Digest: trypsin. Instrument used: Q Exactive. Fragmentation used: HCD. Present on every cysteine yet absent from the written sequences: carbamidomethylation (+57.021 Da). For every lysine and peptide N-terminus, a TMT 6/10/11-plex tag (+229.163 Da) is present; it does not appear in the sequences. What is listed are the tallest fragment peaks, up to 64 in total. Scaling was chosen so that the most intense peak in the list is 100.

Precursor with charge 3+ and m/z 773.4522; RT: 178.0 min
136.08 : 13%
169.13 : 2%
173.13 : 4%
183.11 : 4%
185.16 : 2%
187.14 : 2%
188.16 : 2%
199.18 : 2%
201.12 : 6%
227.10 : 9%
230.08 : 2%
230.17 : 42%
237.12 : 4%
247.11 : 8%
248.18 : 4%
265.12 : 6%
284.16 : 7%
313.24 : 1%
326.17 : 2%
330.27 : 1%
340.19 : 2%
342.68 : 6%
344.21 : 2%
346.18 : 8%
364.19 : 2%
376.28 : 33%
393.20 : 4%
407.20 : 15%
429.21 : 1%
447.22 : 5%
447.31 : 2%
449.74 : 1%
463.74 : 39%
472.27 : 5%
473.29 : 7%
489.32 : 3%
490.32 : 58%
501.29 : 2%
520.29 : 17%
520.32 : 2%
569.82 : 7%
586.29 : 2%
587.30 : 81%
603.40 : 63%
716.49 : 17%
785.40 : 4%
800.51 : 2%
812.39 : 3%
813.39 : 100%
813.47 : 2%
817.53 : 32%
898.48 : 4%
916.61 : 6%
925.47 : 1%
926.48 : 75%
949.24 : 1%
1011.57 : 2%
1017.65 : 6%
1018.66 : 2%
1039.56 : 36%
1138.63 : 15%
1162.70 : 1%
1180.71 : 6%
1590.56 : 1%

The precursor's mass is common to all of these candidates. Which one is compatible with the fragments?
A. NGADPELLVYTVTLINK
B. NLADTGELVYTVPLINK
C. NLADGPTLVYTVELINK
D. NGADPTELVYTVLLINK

A: NGADPELLVYTVTLINK.

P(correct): 0.99
Fragment annotation:
m/z 813.39: b6
m/z 587.30: b4
m/z 926.48: b7
m/z 603.40: y3
m/z 490.32: y2
m/z 230.17: intact tag
m/z 1039.56: b8
m/z 376.28: y1
m/z 817.53: y5
m/z 716.49: y4
m/z 1138.63: b9
m/z 136.08: immonium Y
m/z 227.10: internal PE
m/z 247.11: internal YT-H2O
m/z 346.18: internal VYT-H2O
m/z 473.29: y2-NH3
m/z 916.61: y6
m/z 265.12: internal YT
m/z 1180.71: y8
m/z 201.12: internal TV
m/z 1017.65: y7
m/z 472.27: b3
m/z 173.13: internal TV-CO
m/z 898.48: a7
m/z 237.12: internal YT-CO
m/z 785.40: a6
m/z 183.11: internal TV-H2O
m/z 1011.57: a8
m/z 344.21: b1
m/z 364.19: internal VYT
m/z 340.19: internal PEL
m/z 800.51: y5-NH3
m/z 1162.70: y8-H2O